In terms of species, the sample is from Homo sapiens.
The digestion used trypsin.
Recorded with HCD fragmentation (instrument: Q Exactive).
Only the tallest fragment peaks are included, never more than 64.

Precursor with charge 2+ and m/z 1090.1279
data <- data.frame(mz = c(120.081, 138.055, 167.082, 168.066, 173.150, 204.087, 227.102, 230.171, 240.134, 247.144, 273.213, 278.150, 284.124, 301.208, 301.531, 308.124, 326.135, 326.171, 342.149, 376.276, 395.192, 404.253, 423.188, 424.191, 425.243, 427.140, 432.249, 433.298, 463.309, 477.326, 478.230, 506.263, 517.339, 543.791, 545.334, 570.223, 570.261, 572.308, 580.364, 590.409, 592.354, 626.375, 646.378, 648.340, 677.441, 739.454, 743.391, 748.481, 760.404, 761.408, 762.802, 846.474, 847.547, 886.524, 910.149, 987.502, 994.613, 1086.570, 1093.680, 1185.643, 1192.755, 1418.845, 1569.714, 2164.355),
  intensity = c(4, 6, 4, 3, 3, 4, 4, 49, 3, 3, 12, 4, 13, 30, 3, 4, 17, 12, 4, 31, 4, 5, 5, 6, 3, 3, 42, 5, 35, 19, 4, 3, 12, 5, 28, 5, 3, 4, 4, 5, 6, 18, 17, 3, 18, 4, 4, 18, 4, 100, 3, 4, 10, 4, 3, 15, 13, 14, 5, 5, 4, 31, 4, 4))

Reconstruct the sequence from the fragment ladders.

The precursor ion at m/z 1090.1279 carries charge 2+, so its neutral mass is 2178.241 Da.

Here is the y series, read from the C-terminus and starting from water plus a proton (19.018):
y1 376.276: +357.258 = K(+229.16)
y2 477.326: +101.050 = T
y3 590.409: +113.083 = L/I
y4 677.441: +87.032 = S
y5 748.481: +71.040 = A
y6 847.547: +99.066 = V
y7 994.613: +147.066 = F
y8 1093.680: +99.067 = V
y9 1192.755: +99.075 = V
y11 1418.845: +226.090 = perhaps E + P (order unknown)
From the end of the y ladder to the whole peptide (MH+): 760.40 = a gap, left open

From the N-terminus, the b series, with one proton (1.007) as its origin:
b1 301.208: +300.201 = A with the terminal +229.16
b2 432.249: +131.041 = M
b3 545.334: +113.085 = L/I
b4 646.378: +101.044 = T
b5 761.408: +115.030 = D
b7 987.502: +226.094 = perhaps E + P (order unknown)
b8 1086.570: +99.068 = V
b9 1185.643: +99.073 = V

Together the steps give [+229.1629]-AMLTD[226.094 Da]VVFVASLTK[+229.1629], with each open stretch written as its mass. L is written for L/I.

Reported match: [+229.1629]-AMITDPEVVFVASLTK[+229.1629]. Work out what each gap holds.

226.094: PE, 226.095 by calculation
Peptide mass: 2178.238 Da (calculated).

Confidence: 0.99
Identified fragments: Imm-F = 120.081 | internal PE = 227.102 | whole tag = 230.171 | internal VF = 247.144 | a1 = 273.213 | b1 = 301.208 | internal PEV = 326.171 | y1 = 376.276 | a2 = 404.253 | internal PEVV = 425.243 | b2 = 432.249 | y2 = 477.326 | a3 = 517.339 | b3 = 545.334 | internal PEVVF = 572.308 | y3 = 590.409 | b4 = 646.378 | y4 = 677.441 | b5-H2O = 743.391 | y5 = 748.481 | b5 = 761.408 | y6 = 847.547 | b7 = 987.502 | y7 = 994.613 | b8 = 1086.570 | y8 = 1093.680 | b9 = 1185.643 | y9 = 1192.755 | y11 = 1418.845